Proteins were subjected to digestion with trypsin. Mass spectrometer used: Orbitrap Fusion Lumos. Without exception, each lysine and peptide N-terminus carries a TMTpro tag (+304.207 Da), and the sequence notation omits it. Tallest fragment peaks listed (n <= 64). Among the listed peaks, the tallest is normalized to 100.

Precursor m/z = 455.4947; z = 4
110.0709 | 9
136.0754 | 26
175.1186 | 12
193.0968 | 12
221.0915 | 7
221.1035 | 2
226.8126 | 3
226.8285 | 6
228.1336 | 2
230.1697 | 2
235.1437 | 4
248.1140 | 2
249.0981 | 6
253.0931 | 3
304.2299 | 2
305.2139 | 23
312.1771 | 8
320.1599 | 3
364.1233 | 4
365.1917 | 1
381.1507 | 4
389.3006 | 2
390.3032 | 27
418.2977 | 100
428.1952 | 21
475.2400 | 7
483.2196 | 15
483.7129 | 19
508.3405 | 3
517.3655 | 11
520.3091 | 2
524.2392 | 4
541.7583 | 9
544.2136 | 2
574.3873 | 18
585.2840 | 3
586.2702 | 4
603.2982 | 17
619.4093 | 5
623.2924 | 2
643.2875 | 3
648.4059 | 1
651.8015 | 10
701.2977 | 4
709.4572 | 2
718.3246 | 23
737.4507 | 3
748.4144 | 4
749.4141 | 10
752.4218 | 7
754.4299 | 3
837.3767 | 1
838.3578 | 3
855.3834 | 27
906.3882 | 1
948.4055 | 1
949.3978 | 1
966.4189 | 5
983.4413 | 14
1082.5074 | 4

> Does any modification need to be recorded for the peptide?
No, nothing to report.

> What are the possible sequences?
LVGYVQHDQYHR
How sure: very strong, 99%

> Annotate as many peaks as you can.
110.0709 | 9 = imm(H)
136.0754 | 26 = imm(Y)
175.1186 | 12 = y1
193.0968 | 12 = internal GY-CO
221.0915 | 7 = internal GY
221.1035 | 2 = ?
226.8126 | 3 = ?
226.8285 | 6 = ?
228.1336 | 2 = internal VQ
230.1697 | 2 = ?
235.1437 | 4 = ?
248.1140 | 2 = ?
249.0981 | 6 = ?
253.0931 | 3 = internal HD
304.2299 | 2 = ?
305.2139 | 23 = tag ion
312.1771 | 8 = y2
320.1599 | 3 = internal VGY
364.1233 | 4 = ?
365.1917 | 1 = internal VQH
381.1507 | 4 = internal QHD
389.3006 | 2 = ?
390.3032 | 27 = a1
418.2977 | 100 = b1
428.1952 | 21 = y6++
475.2400 | 7 = y3
483.2196 | 15 = y7-H2O++
483.7129 | 19 = y7-NH3++
508.3405 | 3 = ?
517.3655 | 11 = b2
520.3091 | 2 = ?
524.2392 | 4 = ?
541.7583 | 9 = y8++
544.2136 | 2 = internal HDQY
574.3873 | 18 = b3
585.2840 | 3 = y4-H2O
586.2702 | 4 = y4-NH3
603.2982 | 17 = y4
619.4093 | 5 = ?
623.2924 | 2 = y9++
643.2875 | 3 = y10-NH3++
648.4059 | 1 = ?
651.8015 | 10 = y10++
701.2977 | 4 = y5-NH3
709.4572 | 2 = a4
718.3246 | 23 = y5
737.4507 | 3 = b4
748.4144 | 4 = ?
749.4141 | 10 = ?
752.4218 | 7 = ?
754.4299 | 3 = ?
837.3767 | 1 = y6-H2O
838.3578 | 3 = y6-NH3
855.3834 | 27 = y6
906.3882 | 1 = ?
948.4055 | 1 = ?
949.3978 | 1 = ?
966.4189 | 5 = y7-NH3
983.4413 | 14 = y7
1082.5074 | 4 = y8

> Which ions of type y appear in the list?
y1, y2, y3, y4, y5, y6, y7, y8, y9 and y10.

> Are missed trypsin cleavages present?
Count: 0.

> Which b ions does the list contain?
b1, b2, b3 and b4.

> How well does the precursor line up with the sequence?
Theoretical m/z = 455.4947, thus error = 0.0 ppm.